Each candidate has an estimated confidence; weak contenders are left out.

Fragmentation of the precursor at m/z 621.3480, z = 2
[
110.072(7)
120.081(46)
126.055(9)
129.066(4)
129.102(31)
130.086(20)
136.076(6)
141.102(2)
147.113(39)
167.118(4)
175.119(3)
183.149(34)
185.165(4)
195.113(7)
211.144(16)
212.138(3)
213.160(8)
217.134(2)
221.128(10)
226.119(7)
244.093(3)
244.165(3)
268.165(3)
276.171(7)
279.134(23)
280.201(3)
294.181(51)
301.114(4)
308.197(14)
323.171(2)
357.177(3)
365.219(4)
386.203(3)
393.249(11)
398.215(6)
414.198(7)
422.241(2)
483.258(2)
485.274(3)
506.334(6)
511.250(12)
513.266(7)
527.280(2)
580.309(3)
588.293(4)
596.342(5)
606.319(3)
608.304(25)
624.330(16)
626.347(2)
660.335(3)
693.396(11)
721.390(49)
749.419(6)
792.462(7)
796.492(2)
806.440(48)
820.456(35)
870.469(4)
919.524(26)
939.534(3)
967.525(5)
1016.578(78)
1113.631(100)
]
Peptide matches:
#1 GAPPLGGGEIVFK, high
PTMs: none | Molecular formula: C58H92N14O16 | Monoisotopic mass: 1240.6816 Da | Precursor error: -0.1 ppm | Matched intensity: 68% | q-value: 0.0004
Annotated peaks: immonium F 120.081; b2 129.066; y1-18 129.102; y1-17 130.086; y1 147.113; internal PP-28 167.118; internal PL-28 183.149; internal IV-28 185.165; internal PP 195.113; internal PL 211.144; internal IV 213.160; b3 226.119; internal GGE 244.093; internal PLG 268.165; y2-18 276.171; y2 294.181; internal GGGE 301.114; internal PPL 308.197; b4 323.171; internal GGEI 357.177; internal PPLG 365.219; y3 393.249; internal PPLGG 422.241; y4 506.334; internal PLGGGE 511.250; y7 749.419; y8 806.440; y9 919.524; y10 1016.578; y11 1113.631

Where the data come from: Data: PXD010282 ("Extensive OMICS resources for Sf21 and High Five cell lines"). Species listed for the study: Spodoptera frugiperda and Trichoplusia ni. The protease here was trypsin. Fragment peaks have been charge-reduced to 1+ wherever their charge could be determined.